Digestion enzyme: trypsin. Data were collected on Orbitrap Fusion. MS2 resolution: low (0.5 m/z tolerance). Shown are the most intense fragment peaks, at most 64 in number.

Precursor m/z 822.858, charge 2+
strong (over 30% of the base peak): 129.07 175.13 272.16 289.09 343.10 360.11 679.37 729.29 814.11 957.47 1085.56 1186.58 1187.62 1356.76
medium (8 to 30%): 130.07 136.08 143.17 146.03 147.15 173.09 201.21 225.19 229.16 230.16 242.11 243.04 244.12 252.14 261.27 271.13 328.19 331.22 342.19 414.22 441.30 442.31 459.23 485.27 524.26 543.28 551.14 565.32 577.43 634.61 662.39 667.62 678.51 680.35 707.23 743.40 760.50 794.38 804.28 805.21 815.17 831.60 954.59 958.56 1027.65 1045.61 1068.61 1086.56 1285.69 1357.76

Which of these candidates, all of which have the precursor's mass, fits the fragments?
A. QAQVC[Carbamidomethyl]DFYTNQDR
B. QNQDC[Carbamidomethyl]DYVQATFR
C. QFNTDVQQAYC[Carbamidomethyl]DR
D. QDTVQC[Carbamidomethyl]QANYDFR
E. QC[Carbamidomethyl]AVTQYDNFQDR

Answer: E
b and y ions matched to peaks: 2 for A, 3 for B, 2 for C, 3 for D and 14 for E.

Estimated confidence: confident
Fragment annotation: 136.08 -> imm. Y, 175.13 -> y1, 261.27 -> a2, 271.13 -> b2-H2O, 272.16 -> b2-NH3, 289.09 -> b2, 342.19 -> b3-H2O, 343.10 -> b3-NH3, 360.11 -> b3, 441.30 -> b4-H2O, 459.23 -> b4, 543.28 -> b5-NH3, 565.32 -> y4, 662.39 -> y5-NH3, 679.37 -> y5, 680.35 -> y5 isotope, 794.38 -> y6, 814.11 -> precursor-H2O²⁺, 957.47 -> y7, 958.56 -> y7 isotope, 1085.56 -> y8, 1086.56 -> y8 isotope, 1186.58 -> y9, 1187.62 -> y9 isotope, 1285.69 -> y10, 1356.76 -> y11, 1357.76 -> y11 isotope